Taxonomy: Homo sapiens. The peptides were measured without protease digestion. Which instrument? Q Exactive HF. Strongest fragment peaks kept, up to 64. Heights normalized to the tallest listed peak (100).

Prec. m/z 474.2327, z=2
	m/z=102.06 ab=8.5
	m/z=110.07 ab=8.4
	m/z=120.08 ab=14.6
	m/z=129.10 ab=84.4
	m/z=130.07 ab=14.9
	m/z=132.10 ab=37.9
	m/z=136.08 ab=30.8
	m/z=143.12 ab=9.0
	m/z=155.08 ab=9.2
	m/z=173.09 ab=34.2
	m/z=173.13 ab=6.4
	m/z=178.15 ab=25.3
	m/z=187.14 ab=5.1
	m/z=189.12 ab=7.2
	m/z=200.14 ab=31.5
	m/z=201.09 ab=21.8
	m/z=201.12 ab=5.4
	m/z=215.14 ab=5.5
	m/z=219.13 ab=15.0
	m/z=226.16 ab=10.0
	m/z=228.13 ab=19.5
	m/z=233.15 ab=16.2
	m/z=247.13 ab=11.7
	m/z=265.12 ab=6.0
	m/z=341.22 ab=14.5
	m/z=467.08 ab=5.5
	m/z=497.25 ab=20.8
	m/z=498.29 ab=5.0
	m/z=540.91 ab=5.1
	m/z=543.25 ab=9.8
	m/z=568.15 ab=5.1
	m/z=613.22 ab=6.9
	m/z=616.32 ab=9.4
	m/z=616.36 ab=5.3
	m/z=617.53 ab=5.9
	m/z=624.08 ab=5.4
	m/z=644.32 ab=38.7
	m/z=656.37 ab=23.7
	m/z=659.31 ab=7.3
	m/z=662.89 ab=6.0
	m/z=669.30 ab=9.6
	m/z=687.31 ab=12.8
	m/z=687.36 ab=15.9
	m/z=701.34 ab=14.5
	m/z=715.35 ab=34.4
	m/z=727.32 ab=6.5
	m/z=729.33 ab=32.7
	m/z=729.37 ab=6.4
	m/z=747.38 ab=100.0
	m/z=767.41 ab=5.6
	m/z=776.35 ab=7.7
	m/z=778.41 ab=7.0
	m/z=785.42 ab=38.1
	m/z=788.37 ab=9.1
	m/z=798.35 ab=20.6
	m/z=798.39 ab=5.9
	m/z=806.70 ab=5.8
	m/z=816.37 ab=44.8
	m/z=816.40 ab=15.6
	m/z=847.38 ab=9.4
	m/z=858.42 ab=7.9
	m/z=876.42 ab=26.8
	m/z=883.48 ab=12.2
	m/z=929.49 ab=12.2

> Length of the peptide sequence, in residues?
8 residues in total.

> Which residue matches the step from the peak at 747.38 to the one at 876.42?
The residue mass of glutamate (E) is 129.04, which matches the gap of 129.04.

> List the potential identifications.
1) AEGREWSL, 0.98

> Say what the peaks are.
immonium E = 102.06 | y1 = 132.10 | a2 = 173.09 | b2 = 201.09 | y2-H2O = 201.12 | y2 = 219.13 | b5 = 543.25 | a6 = 701.34 | b6 = 729.33 | y6-H2O = 729.37 | y6 = 747.38 | a7 = 788.37 | b7-H2O = 798.35 | b7 = 816.37 | y7-H2O = 858.42 | y7 = 876.42

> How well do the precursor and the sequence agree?
Error in ppm: 0.0 (calculated m/z 474.2327).

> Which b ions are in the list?
b2, b5, b6 and b7.

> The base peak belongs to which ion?
The ion at m/z 747.38 is y6, corresponding to the last 6 residues (GREWSL), charge 1+.